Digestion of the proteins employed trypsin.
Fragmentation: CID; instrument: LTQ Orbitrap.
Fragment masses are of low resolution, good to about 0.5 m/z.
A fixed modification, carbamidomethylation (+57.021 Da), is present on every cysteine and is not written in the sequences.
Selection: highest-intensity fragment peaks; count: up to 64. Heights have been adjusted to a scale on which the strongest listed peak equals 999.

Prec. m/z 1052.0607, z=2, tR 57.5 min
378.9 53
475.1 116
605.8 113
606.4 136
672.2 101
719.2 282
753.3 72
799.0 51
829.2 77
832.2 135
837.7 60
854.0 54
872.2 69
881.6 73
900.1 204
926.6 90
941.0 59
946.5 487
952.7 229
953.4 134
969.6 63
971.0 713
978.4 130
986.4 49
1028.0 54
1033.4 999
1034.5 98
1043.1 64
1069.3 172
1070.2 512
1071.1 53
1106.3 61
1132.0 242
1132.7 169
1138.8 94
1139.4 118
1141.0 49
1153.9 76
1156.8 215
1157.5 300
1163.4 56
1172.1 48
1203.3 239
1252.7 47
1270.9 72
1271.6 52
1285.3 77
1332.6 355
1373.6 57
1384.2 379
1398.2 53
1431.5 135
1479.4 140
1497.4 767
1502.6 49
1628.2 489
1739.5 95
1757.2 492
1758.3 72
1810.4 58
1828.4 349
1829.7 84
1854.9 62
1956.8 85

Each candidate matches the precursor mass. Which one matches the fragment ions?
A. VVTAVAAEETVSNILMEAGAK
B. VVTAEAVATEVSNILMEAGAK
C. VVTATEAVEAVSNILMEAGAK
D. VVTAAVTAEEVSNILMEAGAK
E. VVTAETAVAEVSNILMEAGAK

Best fit: C

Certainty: 99%
Peak annotations: 475.1 [y5]; 606.4 [y6]; 719.2 [y7]; 832.2 [y8]; 946.5 [y9]; 1033.4 [y10]; 1203.3 [y12]; 1332.6 [y13]; 1431.5 [y14]; 1502.6 [y15]; 952.7 [y19++]; 672.2 [b7]; 900.1 [b9]; 971.0 [b10]; 1070.2 [b11]; 1157.5 [b12]; 1271.6 [b13]; 1384.2 [b14]; 1497.4 [b15]; 1956.8 [b20]; 753.3 [b8-H2O]; 1139.4 [b12-H2O]; 1739.5 [b17-H2O]; 872.2 [a9]; 1043.1 [parent-H2O++]; 1034.5 [y10 13C]; 1071.1 [b11 13C]